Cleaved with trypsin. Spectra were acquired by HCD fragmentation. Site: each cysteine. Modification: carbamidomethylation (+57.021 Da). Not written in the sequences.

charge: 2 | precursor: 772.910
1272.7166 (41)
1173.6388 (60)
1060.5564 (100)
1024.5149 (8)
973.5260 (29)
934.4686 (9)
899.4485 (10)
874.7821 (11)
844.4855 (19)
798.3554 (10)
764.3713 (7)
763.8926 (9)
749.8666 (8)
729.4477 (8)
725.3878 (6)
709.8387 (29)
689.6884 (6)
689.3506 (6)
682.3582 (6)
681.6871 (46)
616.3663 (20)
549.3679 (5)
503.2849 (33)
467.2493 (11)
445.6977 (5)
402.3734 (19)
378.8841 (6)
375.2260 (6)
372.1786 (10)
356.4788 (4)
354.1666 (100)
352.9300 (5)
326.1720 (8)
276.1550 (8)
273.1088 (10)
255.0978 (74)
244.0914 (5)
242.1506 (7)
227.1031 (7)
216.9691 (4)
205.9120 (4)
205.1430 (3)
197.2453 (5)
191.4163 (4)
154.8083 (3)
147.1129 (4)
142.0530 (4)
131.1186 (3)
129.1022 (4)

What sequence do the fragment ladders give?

From precursor m/z 772.910 and charge 2+, the neutral mass comes to 1543.805 Da.

y series, C-terminal end first, starting from the mass of water plus a proton (19.018):
y1 147.1129: +128.0951 = K
y2 276.1550: +129.0421 = E
y3 375.2260: +99.0710 = V
y4 503.2849: +128.0589 = Q
y5 616.3663: +113.0814 = L/I
y6 729.4477: +113.0814 = L/I
y7 844.4855: +115.0378 = D
y8 973.5260: +129.0405 = E
y9 1060.5564: +87.0304 = S
y10 1173.6388: +113.0824 = L/I
y11 1272.7166: +99.0778 = V
From the last y ion to the intact peptide (MH+): 272.10 = a gap that this step does not resolve

b series (read from the N-terminus; start 1.007, a proton):
b ion 273.1088: +272.1015 = a gap that this step does not resolve
b ion 372.1786: +99.0698 = V

The steps fix <gap 272.1015>VLSEDLLQVEK, where a mass stands for residues that they leave open. Leu and Ile weigh the same, so both are written L.

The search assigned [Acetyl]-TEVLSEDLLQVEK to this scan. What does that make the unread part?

272.1015 = [Acetyl]-TE (calculated 272.101)
Whole peptide: calculated 1543.798 Da, measured 1543.805.

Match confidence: 0.99
Peak assignments: y9+ 1060.5564, b3-H2O+ 354.1666, b2-H2O+ 255.0978, y10+ 1173.6388, y11+ 1272.7166, y4+ 503.2849, y8+ 973.5260, y5+ 616.3663, y7+ 844.4855, b4-H2O+ 467.2493, b3+ 372.1786, b2+ 273.1088, b7-H2O+ 798.3554, y2+ 276.1550, y6+ 729.4477, b9-H2O+ 1024.5149, internal LQ 242.1506, y3+ 375.2260, y1+ 147.1129, y1-H2O+ 129.1022